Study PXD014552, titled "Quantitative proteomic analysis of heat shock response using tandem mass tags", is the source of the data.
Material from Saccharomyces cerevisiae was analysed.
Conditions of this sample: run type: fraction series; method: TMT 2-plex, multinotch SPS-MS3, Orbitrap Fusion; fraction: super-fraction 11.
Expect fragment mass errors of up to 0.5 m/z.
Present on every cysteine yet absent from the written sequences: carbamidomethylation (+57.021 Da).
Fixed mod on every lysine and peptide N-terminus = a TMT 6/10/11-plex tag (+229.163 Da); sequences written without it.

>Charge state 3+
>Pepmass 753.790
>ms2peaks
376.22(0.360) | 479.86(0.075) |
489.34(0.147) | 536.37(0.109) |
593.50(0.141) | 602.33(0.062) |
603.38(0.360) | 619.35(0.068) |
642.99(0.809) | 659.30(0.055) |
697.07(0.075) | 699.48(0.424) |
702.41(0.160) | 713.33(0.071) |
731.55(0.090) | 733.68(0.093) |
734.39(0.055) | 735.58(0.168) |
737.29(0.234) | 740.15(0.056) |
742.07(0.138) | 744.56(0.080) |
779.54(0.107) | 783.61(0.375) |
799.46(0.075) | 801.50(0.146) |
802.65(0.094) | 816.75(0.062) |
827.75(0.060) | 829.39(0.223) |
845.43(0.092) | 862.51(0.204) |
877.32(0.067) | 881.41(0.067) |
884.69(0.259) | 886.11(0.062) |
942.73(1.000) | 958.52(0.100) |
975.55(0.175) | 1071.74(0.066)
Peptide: LYLPEILNVLCVNIK
How sure: 0.99
PTMs: only the fixed ones
Elemental formula: C100[13C]8H181N21[15N]2O26S
Monoisotopic mass: 2258.3478 Da
Protein match: Proteasome component ECM29 (ECM29, P38737)
Taxon: Saccharomyces cerevisiae
Neutral mass: 2258.348 Da
Stretches of unproven order: L1-L3, P4-E5
Fragment ions:
376.22 → y(1)
489.34 → y(2)
603.38 → y(3)
702.41 → y(4)
862.51 → y(5)
975.55 → y(6)
619.35 → b(3)
845.43 → b(5)
958.52 → b(6)
1071.74 → b(7)
536.37 → b(7)²⁺
593.50 → b(8)²⁺
642.99 → b(9)²⁺
699.48 → b(10)²⁺
779.54 → b(11)²⁺
829.39 → b(12)²⁺
886.11 → b(13)²⁺
942.73 → b(14)²⁺
602.33 → b(3)-NH3